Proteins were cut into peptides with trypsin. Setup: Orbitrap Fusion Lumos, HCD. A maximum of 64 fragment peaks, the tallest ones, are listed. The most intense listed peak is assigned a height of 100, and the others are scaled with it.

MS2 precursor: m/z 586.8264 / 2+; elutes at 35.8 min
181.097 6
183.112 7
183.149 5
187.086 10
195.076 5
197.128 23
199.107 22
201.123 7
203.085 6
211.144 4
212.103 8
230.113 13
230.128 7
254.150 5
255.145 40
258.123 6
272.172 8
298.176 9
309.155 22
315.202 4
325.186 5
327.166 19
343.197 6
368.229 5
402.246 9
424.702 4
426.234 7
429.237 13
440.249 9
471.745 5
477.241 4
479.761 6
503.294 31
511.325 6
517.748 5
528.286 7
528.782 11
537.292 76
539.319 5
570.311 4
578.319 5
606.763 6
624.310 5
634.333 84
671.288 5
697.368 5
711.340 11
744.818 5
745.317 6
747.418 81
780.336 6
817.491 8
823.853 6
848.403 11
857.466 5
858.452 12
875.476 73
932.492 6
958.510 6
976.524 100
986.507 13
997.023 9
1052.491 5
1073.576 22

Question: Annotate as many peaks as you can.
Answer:
402.246 y3+
503.294 y4+
634.333 y5+
747.418 y6+
875.476 y7+
976.524 y8+
1073.576 y9+
537.292 y9++
197.128 b2+
298.176 b3+
426.234 b4+
539.319 b5+
309.155 y5-NH3++
857.466 y7-H2O+
858.452 y7-NH3+
429.237 y7-H2O++
958.510 y8-H2O+
479.761 y8-H2O++
528.286 y9-H2O++
528.782 y9-NH3++
511.325 a5+
181.097 int. PT-H2O
199.107 int. PT
212.103 int. TQ-H2O
230.113 int. TQ
325.186 int. TQL-H2O
327.166 int. PTQ
343.197 int. TQL
440.249 int. PTQL

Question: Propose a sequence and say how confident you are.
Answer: VPTQLMTNLR, near certain, 99%
Further peaks fit a co-eluting peptide: LSAFEC[+57.0215]GFHSFSQSR, 3+, precursor 587.27. Ions: b2+ 201.123, y4+ 477.241, y5+ 624.310, y6+ 711.340, y7+ 848.403, y9+ 1052.491